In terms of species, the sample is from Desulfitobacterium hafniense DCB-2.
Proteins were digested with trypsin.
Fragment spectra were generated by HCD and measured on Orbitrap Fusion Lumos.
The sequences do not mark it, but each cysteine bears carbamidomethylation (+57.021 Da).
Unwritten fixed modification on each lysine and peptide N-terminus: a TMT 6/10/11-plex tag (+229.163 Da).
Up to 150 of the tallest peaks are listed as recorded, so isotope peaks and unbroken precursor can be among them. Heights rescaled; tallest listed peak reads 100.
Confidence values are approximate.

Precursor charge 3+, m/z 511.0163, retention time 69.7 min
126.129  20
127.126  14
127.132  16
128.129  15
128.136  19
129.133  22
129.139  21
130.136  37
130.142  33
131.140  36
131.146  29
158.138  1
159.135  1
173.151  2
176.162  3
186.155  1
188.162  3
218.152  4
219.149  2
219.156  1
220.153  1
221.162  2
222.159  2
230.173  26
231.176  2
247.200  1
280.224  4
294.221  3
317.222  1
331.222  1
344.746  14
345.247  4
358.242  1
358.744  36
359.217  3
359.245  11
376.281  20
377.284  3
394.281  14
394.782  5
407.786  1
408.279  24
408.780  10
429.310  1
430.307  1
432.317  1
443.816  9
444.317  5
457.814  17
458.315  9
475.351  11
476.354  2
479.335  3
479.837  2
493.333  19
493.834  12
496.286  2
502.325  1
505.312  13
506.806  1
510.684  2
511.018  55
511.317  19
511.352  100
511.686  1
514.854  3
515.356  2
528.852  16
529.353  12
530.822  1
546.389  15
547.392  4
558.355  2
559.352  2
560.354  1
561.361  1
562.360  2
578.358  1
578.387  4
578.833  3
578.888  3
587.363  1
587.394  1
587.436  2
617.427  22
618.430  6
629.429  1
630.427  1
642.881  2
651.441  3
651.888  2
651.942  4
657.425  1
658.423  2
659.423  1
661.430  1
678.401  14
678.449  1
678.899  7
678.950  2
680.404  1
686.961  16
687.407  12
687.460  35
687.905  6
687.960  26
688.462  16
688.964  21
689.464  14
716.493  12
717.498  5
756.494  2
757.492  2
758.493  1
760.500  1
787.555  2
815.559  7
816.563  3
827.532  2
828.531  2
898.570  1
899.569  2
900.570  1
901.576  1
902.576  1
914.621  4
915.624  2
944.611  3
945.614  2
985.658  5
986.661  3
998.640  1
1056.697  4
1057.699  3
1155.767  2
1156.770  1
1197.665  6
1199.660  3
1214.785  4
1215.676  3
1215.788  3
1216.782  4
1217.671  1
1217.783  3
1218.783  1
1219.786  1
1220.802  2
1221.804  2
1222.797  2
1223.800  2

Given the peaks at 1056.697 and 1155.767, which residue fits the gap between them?
Gap of 99.070 observed, consistent with residue mass 99.068 for valine (V).

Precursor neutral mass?
Neutral mass = 3 × (m/z − 1.00728) = 1530.027 Da.

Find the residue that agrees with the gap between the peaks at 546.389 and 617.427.
The observed gap, 71.038, agrees with the residue mass of alanine (A), 71.037.

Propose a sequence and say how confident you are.
KEVVAAVK
Probability correct: 99%

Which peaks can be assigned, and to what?
mz,ion
376.28,y1
475.35,y2
546.39,y3
617.43,y4
716.49,y5
815.56,y6
944.61,y7
587.44,b1
294.22,b1++
358.74,b2++
408.28,b3++
914.62,b4
457.81,b4++
985.66,b5
493.33,b5++
1056.70,b6
528.85,b6++
1155.77,b7
578.39,b7++
787.56,a3
511.02,parent+++
230.17,intact tag
126.13,reporter
127.13,reporter
127.13,reporter
128.13,reporter
128.14,reporter
129.13,reporter
129.14,reporter
130.14,reporter
130.14,reporter
131.14,reporter
131.15,reporter
231.18,intact tag isotope
359.25,b2++ isotope
377.28,y1 isotope
408.78,b3++ isotope
458.32,b4++ isotope
476.35,y2 isotope
493.83,b5++ isotope
511.35,parent+++ isotope
511.69,parent+++ 2nd isotope
529.35,b6++ isotope
547.39,y3 isotope
578.89,b7++ isotope
618.43,y4 isotope
717.50,y5 isotope
816.56,y6 isotope
915.62,b4 isotope
945.61,y7 isotope
986.66,b5 isotope
1057.70,b6 isotope
1156.77,b7 isotope

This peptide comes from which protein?
Transketolase central region (Dhaf_4744, B8FYY7), residues 298 to 305.

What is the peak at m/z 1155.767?
The peak at m/z 1155.767 is assigned to b7, which represents the first 7 residues (KEVVAAV), charge 1+.